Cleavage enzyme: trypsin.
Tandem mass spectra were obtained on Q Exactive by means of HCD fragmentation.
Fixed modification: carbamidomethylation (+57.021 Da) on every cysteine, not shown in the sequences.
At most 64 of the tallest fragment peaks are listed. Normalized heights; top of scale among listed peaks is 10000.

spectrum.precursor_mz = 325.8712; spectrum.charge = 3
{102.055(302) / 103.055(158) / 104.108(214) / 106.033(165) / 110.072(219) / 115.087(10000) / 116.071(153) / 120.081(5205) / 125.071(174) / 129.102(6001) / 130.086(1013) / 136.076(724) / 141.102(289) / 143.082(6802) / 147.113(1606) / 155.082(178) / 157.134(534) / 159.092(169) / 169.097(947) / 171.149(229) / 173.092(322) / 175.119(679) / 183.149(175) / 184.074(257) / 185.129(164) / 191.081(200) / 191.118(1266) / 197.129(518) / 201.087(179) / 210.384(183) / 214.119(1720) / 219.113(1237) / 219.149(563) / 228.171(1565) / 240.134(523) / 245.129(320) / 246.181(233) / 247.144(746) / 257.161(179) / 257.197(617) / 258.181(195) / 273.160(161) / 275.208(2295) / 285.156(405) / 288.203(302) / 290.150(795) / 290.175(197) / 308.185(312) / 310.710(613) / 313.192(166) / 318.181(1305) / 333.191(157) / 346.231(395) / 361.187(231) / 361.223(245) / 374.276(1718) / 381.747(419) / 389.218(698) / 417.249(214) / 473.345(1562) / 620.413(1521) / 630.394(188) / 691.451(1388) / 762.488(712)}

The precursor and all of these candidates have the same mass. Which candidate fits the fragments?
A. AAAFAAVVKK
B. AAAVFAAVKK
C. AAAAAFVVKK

Answer: C

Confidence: almost certain
Annotation:
147.113,y1 +K
275.208,y2 +K
374.276,y3 +V
473.345,y4 +V
620.413,y5 +F
310.710,y5++
691.451,y6 +A
346.231,y6++
762.488,y7 +A
381.747,y7++
143.082,b2 +AA
214.119,b3 +A
285.156,b4 +A
129.102,y1-H2O
130.086,y1-NH3
257.197,y2-H2O
258.181,y2-NH3
125.071,b2-H2O
115.087,a2
257.161,a4
191.118,int AF-CO
219.113,int AF
219.149,int FV-CO
228.171,int VK
247.144,int FV
290.150,int AAF
318.181,int AFV
361.187,int AAAF
389.218,int AAFV
417.249,int AFVV
120.081,imm(F)